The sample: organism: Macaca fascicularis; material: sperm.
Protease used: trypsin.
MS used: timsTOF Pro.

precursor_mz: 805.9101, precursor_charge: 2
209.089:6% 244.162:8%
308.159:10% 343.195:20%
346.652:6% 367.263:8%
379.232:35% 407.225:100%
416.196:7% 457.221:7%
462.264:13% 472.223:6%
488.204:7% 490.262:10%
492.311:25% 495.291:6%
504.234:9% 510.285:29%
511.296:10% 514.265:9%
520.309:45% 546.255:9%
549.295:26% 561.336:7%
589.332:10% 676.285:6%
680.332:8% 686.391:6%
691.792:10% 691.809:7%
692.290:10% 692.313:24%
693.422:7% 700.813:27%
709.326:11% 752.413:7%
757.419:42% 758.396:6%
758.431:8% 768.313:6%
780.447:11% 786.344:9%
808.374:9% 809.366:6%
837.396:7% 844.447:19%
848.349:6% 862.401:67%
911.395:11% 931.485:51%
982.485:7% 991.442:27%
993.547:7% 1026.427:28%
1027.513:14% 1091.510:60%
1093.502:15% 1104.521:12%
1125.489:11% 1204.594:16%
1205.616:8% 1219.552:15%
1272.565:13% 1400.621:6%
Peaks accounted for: 244.162 = y2 +PK; 757.419 = y7; 844.447 = y8 +S; 931.485 = y9 +S; 1091.510 = y10 +C[Carbamidomethyl]; 546.255 = y10²⁺; 1204.594 = y11 +I; 209.089 = b2 +[Gln->pyro-Glu]-QP; 308.159 = b3 +V; 407.225 = b4 +V; 520.309 = b5 +I; 680.332 = b6 +C[Carbamidomethyl]; 693.422 = y7-CH4SO; 780.447 = y8-CH4SO; 1027.513 = y10-CH4SO; 991.442 = b10-NH3; 379.232 = a4; 492.311 = a5; 514.265 = int. PGVM[Oxidation]L
Assignment: [Gln->pyro-Glu]-QPVVIC[Carbamidomethyl]SSPGVM[Oxidation]LPK
Estimated probability: 99%
Elemental formula: C71H119N17O21S2
Calculated monoisotopic mass: 1609.8208 Da
Precursor mass error: -9.4 ppm
Intensity explained: 48%
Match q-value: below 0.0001
Stretches of unproven order: Q1-P2, P9-L13, P14-K15